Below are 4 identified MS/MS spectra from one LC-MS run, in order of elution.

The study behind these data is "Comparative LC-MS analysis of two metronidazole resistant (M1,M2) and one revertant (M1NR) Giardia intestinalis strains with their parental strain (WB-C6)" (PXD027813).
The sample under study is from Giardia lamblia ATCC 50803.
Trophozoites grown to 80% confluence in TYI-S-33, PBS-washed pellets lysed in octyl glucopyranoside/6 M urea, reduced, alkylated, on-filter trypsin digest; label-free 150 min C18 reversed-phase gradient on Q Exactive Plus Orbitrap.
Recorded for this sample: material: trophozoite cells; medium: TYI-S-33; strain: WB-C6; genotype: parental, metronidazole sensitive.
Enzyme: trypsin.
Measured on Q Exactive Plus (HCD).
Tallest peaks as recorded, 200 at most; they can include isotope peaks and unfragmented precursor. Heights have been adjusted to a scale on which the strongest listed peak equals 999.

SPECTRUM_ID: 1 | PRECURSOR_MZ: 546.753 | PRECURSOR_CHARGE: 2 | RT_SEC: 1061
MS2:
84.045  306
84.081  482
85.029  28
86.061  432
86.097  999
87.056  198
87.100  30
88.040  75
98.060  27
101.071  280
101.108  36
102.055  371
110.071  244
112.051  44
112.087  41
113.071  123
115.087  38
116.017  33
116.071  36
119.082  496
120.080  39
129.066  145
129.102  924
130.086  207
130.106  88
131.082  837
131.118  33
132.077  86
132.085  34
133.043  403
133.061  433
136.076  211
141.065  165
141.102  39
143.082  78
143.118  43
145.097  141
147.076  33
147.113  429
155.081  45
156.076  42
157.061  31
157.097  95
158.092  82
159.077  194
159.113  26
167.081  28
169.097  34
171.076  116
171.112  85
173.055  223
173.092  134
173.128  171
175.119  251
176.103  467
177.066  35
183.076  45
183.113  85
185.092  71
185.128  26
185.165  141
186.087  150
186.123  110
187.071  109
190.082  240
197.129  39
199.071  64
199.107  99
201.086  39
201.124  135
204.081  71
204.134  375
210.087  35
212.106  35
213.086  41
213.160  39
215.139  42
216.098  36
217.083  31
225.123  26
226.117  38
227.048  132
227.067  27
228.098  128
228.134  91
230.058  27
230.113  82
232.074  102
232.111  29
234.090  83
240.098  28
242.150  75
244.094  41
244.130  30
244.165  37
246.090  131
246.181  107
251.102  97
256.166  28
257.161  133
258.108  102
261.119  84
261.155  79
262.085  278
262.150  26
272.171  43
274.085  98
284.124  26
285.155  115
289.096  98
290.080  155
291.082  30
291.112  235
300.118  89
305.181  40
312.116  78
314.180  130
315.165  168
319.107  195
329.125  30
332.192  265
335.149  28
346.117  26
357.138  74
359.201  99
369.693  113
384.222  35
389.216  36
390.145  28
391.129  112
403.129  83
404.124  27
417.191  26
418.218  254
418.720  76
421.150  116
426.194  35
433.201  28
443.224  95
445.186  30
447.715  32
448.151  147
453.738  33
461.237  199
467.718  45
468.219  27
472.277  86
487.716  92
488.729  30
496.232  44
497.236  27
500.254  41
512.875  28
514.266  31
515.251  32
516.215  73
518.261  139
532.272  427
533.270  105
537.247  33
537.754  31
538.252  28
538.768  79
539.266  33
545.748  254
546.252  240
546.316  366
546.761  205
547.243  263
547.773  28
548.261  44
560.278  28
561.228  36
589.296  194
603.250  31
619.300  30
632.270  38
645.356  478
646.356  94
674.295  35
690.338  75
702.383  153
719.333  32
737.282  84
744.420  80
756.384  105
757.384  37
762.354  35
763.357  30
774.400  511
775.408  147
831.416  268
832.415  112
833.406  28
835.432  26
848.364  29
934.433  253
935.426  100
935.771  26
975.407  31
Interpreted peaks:
147.113,y1+
204.134,y2+
332.192,y3+
461.237,y4+
532.272,y5+
645.356,y6+
774.400,y7+
934.433,y8+
467.718,y8++
159.077,b1+
319.107,b2+
448.151,b3+
561.228,b4+
632.270,b5+
129.102,y1-H2O+
130.086,y1-NH3+
186.123,y2-H2O+
315.165,y3-NH3+
443.224,y4-H2O+
514.266,y5-H2O+
515.251,y5-NH3+
314.180,y6-H2O++
756.384,y7-H2O+
131.082,a1+
291.112,a2+
84.045,imm. E-H2O
84.081,imm. K-NH3
86.097,imm. L/I
101.071,imm. Q
101.108,imm. K
102.055,imm. E
133.043,imm. C(cam)
87.100,imm. L/I 13C
130.106,y1-H2O+ 13C
132.085,a1+ 13C
468.219,y8++ 13C
646.356,y6+ 13C
757.384,y7-H2O+ 13C
775.408,y7+ 13C
Rank 1: (cam)-TC(cam)ELAEQGK (highly likely, 85%)

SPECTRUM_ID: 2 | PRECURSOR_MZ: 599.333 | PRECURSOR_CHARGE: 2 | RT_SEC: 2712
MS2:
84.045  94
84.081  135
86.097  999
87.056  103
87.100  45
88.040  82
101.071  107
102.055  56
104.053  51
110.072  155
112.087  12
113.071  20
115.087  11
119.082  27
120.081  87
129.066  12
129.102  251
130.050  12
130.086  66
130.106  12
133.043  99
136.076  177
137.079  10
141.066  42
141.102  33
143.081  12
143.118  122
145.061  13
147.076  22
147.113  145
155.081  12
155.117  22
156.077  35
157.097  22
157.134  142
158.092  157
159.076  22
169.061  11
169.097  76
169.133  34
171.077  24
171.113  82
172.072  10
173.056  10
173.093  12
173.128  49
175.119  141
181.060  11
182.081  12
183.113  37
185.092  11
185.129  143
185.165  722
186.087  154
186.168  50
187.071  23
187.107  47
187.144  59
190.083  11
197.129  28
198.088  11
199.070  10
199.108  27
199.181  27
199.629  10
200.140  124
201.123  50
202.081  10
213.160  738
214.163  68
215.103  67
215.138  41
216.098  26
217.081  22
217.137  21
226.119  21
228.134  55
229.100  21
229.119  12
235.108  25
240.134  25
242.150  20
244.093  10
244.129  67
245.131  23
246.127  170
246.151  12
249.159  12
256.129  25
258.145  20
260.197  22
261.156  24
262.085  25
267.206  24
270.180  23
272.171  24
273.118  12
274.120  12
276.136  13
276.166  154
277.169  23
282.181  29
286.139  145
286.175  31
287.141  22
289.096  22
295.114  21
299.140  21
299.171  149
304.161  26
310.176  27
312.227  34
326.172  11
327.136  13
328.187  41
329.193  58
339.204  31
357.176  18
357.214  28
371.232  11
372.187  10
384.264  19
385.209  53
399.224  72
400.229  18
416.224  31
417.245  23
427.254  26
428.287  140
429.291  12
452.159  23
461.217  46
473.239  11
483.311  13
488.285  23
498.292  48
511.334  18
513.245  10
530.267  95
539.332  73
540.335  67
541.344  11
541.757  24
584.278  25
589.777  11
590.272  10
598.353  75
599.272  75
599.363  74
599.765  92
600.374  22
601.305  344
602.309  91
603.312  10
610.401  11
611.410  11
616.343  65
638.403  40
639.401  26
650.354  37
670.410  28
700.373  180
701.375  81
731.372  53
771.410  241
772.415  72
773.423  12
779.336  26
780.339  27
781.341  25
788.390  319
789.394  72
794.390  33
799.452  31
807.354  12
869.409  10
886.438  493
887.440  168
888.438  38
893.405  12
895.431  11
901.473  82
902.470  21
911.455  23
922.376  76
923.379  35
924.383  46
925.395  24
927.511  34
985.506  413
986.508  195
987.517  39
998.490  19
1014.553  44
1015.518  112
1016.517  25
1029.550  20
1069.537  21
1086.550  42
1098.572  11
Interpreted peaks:
175.119,y1+
272.171,y2+
329.193,y3+
416.224,y4+
530.267,y5+
601.305,y6+
700.373,y7+
771.410,y8+
886.438,y9+
985.506,y10+
213.160,b2+
312.227,b3+
427.254,b4+
498.292,b5+
158.092,y1-NH3+
513.245,y5-NH3+
584.278,y6-NH3+
869.409,y9-NH3+
185.165,a2+
143.118,int AV-CO
145.061,int SG
155.081,int GP
159.076,int DA-CO
171.113,int AV
186.087,int AN
187.071,int DA
187.107,int VD-CO
202.081,int NS
215.103,int VD
242.150,int AVA
273.118,int ANS
286.139,int VDA
328.187,int LVD
357.176,int DAVA
372.187,int VANS
385.209,int VDAV
399.224,int LVDA
86.097,imm. L/I
87.056,imm. N
88.040,imm. D
112.087,imm. R-NH3
87.100,imm. L/I 13C
186.168,a2+ 13C
214.163,b2+ 13C
287.141,int VDA 13C
400.229,int LVDA 13C
602.309,y6+ 13C
603.312,y6+ 13C2
701.375,y7+ 13C
772.415,y8+ 13C
773.423,y8+ 13C2
887.440,y9+ 13C
888.438,y9+ 13C2
986.508,y10+ 13C
987.517,y10+ 13C2
Rank 1: VLVDAVANSGPR (almost certain, 99%)

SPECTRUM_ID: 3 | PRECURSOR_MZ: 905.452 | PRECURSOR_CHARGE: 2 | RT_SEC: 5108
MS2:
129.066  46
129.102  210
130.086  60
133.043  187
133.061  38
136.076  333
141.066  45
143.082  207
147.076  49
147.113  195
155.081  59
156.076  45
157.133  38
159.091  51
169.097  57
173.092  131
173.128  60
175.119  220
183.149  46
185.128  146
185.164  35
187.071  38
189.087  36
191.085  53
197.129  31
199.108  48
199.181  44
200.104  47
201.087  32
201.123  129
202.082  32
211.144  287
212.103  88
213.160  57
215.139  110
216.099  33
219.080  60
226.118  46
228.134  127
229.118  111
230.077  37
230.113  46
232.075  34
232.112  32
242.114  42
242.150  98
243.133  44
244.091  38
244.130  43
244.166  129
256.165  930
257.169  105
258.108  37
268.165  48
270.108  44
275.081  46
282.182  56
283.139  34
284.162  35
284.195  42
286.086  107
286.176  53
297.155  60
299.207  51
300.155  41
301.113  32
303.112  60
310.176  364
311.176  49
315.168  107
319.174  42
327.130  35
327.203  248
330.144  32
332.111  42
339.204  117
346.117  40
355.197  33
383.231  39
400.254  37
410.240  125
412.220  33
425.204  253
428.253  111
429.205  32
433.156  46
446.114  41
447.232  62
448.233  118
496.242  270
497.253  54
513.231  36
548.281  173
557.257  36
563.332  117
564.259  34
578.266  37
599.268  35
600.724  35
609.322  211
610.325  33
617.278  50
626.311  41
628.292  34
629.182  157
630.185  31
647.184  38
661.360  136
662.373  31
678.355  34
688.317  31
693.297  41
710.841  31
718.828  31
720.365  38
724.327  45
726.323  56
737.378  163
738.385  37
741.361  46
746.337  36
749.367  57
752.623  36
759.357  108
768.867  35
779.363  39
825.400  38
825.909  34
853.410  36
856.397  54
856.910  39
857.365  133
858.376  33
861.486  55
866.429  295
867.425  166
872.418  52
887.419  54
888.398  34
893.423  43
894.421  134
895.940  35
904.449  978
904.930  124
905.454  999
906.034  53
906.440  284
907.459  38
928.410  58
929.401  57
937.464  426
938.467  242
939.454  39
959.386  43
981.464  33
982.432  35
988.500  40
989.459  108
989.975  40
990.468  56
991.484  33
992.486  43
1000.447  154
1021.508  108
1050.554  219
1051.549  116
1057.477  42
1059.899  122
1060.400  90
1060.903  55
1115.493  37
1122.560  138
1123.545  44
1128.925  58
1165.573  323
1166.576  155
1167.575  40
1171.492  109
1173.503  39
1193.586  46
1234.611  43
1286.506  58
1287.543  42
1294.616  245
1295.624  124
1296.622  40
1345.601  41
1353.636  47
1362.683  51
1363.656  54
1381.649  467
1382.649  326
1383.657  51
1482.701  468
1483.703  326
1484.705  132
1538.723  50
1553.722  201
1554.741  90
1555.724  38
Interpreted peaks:
147.113,y1+
310.176,y2+
425.204,y3+
496.242,y4+
609.322,y5+
737.378,y6+
866.429,y7+
937.464,y8+
1050.554,y9+
1165.573,y10+
1294.616,y11+
1381.649,y12+
1482.701,y13+
1553.722,y14+
143.082,b2+
256.165,b3+
327.203,b4+
428.253,b5+
759.357,b8+
129.102,y1-H2O+
130.086,y1-NH3+
720.365,y6-NH3+
1363.656,y12-H2O+
768.867,y14-NH3++
825.400,y15-NH3++
410.240,b5-H2O+
626.311,b7-H2O+
299.207,a4+
400.254,a5+
895.940,parent-H2O++
155.081,int AT-H2O
157.133,int AL-CO
173.092,int AT
185.128,int AL
187.071,int AD
189.087,int TS
201.087,int AE
201.123,int DL-CO
229.118,int DL
230.113,int EQ-CO
242.150,int QL
258.108,int EQ
268.165,int LAT-H2O
286.176,int LAT
300.155,int DLA
332.111,int SED
433.156,int TSED
136.076,imm. Y
257.169,b3+ 13C
311.176,y2+ 13C
610.325,y5+ 13C
738.385,y6+ 13C
825.909,y15-NH3++ 13C
867.425,y7+ 13C
938.467,y8+ 13C
1051.549,y9+ 13C
1166.576,y10+ 13C
1167.575,y10+ 13C2
1295.624,y11+ 13C
1296.622,y11+ 13C2
1382.649,y12+ 13C
1383.657,y12+ 13C2
1483.703,y13+ 13C
1484.705,y13+ 13C2
Rank 1: AALATSEDLAEQLADYK selected as M+1 (almost certain, 99%)

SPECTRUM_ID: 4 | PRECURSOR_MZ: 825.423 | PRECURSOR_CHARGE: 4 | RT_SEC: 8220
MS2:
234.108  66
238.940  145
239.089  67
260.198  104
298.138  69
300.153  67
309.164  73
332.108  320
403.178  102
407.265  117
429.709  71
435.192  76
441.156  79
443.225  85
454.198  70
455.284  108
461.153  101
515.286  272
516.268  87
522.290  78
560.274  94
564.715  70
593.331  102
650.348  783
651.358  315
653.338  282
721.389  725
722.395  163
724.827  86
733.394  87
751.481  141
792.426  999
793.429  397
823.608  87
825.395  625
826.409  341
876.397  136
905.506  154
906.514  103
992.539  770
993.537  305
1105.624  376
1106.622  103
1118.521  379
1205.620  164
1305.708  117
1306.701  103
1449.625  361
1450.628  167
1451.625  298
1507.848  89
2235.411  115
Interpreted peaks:
260.198,y2+
407.265,y3+
522.290,y4+
593.331,y5+
650.348,y6+
721.389,y7+
792.426,y8+
905.506,y9+
992.539,y10+
1105.624,y11+
455.284,b4+
876.397,b7+
1118.521,b9+
1449.625,b12+
332.108,int TDD
461.153,int ETDD
722.395,y7+ 13C
793.429,y8+ 13C
906.514,y9+ 13C
993.537,y10+ 13C
1106.622,y11+ 13C
1450.628,b12+ 13C
1451.625,b12+ 13C2
Rank 1: VILEC(cam)TC(cam)LETDDLIIDSSLLSLAAGADFIK selected as M+3 (highly likely, 90%)